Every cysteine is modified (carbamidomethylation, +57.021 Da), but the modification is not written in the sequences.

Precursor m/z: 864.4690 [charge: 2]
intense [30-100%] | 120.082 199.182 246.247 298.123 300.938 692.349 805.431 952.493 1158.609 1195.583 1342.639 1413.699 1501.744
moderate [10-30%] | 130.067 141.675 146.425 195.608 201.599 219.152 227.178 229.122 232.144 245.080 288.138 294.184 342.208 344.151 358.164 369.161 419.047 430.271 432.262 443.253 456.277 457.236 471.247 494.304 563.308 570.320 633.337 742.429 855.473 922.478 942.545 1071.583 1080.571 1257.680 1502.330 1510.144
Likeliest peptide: LIDEVSESIFTSIFK
Estimated confidence: 0.99
Also possible: nothing close
Modified residues: none
Formula: C80H126N16O26
Calculated mass: 1726.9029 Da
Precursor error: +11.9 ppm
Share of listed intensity explained: 43%
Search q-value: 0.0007
Species: Carnobacterium maltaromaticum
Precursor neutral mass: 1726.923 Da
Order not shown by the fragments: S8-I9, F10-T11, S12-I13, F14-K15
Fragment annotation:
120.082,Imm-F
199.182,a_2
227.178,b_2
294.184,y_2
342.208,b_3
344.151,int DEV
358.164,int IDE
443.253,a_4
457.236,int IDEV
471.247,b_4
494.304,y_4
570.320,b_5
742.429,y_6
855.473,p-H2O++
942.545,y_8
1071.583,y_9
1158.609,y_10
1257.680,y_11
1501.744,y_13
Likely also present: EWAFDQFIEMTVGR, 2+, precursor 864.92. Ions: y_2 232.144, y_4 432.262, y_6 692.349, y_7 805.431, y_10 1195.583, y_12 1413.699

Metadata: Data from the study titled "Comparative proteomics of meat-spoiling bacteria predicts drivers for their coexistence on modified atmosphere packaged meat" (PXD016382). Digested with trypsin. Run on Q Exactive HF-X, fragmented with HCD.